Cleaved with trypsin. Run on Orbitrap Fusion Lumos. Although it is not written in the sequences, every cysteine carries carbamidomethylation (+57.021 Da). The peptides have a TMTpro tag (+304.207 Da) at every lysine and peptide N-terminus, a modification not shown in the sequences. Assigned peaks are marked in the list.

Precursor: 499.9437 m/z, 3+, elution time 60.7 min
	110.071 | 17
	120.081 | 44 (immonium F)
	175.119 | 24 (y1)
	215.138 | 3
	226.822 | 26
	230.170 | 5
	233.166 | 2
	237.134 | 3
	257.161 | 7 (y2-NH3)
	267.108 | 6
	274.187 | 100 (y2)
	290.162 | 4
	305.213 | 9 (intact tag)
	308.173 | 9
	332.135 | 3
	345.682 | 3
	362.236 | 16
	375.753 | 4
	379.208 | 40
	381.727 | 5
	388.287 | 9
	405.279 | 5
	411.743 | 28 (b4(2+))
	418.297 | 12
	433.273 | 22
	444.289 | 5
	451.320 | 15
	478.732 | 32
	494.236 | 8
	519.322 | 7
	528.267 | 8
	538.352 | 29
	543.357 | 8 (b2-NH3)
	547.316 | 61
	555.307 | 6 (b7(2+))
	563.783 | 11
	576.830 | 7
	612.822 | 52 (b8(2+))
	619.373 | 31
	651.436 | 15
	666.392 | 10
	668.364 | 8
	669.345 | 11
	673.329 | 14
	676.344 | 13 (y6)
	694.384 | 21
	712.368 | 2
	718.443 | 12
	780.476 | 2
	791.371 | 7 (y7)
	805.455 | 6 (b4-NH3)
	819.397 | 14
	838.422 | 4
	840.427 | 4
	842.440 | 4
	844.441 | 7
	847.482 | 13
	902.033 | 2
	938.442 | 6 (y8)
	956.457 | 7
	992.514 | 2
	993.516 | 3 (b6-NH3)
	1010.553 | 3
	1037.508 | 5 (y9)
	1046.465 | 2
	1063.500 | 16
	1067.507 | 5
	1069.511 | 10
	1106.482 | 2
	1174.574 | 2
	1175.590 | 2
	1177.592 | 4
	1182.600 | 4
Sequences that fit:
1. RVFDMGVDVR, 0.99
Mods: only the fixed ones | Theoretical neutral mass: 1496.8094 Da | Intensity explained: 34% | Bond coverage: 7 of 9 | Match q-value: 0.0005 | Order not fixed by the main ion series: M5-V7
Likely interfering peptide: ISNVELSK [z=3] - 451.320 y1, 538.352 y2, 619.373 b3, 651.436 y3, 718.443 b4, 780.476 y4, 847.482 b5